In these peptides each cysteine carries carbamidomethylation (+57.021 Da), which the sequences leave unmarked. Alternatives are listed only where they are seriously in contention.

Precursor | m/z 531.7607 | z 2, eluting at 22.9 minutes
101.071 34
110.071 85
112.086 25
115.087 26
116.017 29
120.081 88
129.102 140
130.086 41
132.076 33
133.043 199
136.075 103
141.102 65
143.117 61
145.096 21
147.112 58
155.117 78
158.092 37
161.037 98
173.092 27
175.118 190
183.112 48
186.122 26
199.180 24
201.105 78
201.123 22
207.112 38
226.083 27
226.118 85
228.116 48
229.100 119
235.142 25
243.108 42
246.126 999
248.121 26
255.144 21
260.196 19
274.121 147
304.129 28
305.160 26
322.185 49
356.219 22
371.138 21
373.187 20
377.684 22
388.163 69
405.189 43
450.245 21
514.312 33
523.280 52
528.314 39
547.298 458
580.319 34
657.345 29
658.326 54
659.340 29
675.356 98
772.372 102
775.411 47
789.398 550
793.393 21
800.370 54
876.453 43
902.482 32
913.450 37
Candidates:
#1 CINQPQFR [0.99]
Modified residues: only the fixed ones; Elemental formula: C45H71N15O13S; Error: -0.8 ppm; Bonds covered: 7 of 7; Residues the ladder does not order: none
Fragment assignments:
m/z 175.118: y1
m/z 322.185: y2
m/z 450.245: y3
m/z 547.298: y4
m/z 675.356: y5
m/z 789.398: y6
m/z 902.482: y7
m/z 274.121: b2
m/z 388.163: b3
m/z 158.092: y1-NH3
m/z 305.160: y2-NH3
m/z 658.326: y5-NH3
m/z 772.372: y6-NH3
m/z 371.138: b3-NH3
m/z 133.043: a1
m/z 246.126: a2
m/z 226.118: int. QP
m/z 243.108: int. NQ
m/z 373.187: int. PQF
m/z 101.071: imm. Q
m/z 112.086: imm. R-NH3
m/z 120.081: imm. F

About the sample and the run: The sample under study is from Homo sapiens. The sample: run type: fraction series; strain: MHCC97H; material: cells; health: hepatocellular carcinoma; method: Q Exactive, data-dependent LC-MS/MS. MS2 fragmentation method: HCD.